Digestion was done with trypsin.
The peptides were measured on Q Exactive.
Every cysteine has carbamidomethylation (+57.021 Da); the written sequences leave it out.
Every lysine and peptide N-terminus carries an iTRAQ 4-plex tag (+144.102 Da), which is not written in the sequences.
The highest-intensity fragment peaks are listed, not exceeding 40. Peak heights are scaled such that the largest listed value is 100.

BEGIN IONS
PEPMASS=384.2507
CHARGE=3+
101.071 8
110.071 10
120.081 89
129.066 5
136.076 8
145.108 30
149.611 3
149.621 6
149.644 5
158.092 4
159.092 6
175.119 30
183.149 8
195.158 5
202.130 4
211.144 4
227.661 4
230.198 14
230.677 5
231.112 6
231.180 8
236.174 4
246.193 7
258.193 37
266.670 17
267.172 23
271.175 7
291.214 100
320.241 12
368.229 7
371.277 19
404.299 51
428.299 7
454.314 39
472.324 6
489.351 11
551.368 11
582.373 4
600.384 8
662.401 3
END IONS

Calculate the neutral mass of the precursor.
First m/z − 1.00728, then × 3: 1149.730 Da.

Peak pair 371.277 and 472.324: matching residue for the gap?
The gap comes to 101.047. The residue that fits is threonine (T), residue mass 101.048.

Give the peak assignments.
101.071 (imm(Q)), 120.081 (imm(F)), 145.108 (cleaved tag), 230.198 (a1), 258.193 (b1), 291.214 (y1), 371.277 (b2), 404.299 (y2), 454.314 (b3-18), 472.324 (b3), 551.368 (y3), 582.373 (b4-18), 600.384 (b4), 662.401 (y4-17)

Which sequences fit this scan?
LLTQFLK [99%]

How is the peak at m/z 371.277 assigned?
The peak at m/z 371.277 comes from b2, that is, the first 2 residues (LL), charge 1+.

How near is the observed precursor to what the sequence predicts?
Since the calculated m/z is 384.2528, the error works out to -5.4 ppm.

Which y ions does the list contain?
y1, y2 and y3.